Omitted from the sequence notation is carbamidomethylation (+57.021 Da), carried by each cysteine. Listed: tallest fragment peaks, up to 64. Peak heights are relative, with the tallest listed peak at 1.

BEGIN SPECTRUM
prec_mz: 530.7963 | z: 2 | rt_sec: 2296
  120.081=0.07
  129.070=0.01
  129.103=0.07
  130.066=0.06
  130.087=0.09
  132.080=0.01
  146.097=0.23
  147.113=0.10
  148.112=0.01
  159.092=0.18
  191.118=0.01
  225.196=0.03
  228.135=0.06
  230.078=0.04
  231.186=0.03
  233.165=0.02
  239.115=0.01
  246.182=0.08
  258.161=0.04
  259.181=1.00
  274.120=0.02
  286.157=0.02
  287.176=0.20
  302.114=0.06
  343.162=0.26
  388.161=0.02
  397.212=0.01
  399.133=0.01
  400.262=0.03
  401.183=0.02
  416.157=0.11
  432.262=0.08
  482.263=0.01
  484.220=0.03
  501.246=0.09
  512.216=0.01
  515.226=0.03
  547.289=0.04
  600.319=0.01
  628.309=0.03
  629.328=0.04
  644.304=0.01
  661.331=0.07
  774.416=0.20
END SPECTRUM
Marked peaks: Imm-F at 120.081, y1-H2O+ at 129.103, y1-NH3+ at 130.087, a1+ at 146.097, y1+ at 147.113, Imm-W at 159.092, int. IN at 228.135, int. ND at 230.078, y2+ at 246.182, int. WV-CO at 258.161, a2+ at 259.181, int. DW-CO at 274.120, int. WV at 286.157, b2+ at 287.176, int. DW at 302.114, int. IND at 343.162, b3+ at 400.262, int. DWV at 401.183, int. NDW at 416.157, y3+ at 432.262, int. NDWV at 515.226, y4+ at 547.289, b5+ at 629.328, y5-NH3+ at 644.304, y5+ at 661.331, y6+ at 774.416
Peptide call: (+26)-FIINDWVK (fairly high)
Modifications: an acetaldehyde adduct on the N-terminus
Mass error: +2.6 ppm
Matched intensity: 89%
Bond coverage: 6 of 7
From protein: Plasminogen activator inhibitor 1 (SERPINE1, P05121)
Protein positions: 157-164
Organism: Homo sapiens
Measured neutral mass: 1059.578 Da
Order not fixed by the main ion series: F1-I2

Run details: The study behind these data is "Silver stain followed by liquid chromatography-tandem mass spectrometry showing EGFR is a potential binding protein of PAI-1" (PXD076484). The specimen is from Homo sapiens. Protease for the digest: trypsin. The peptide ions were fragmented by HCD; the mass spectrometer was Q Exactive Plus.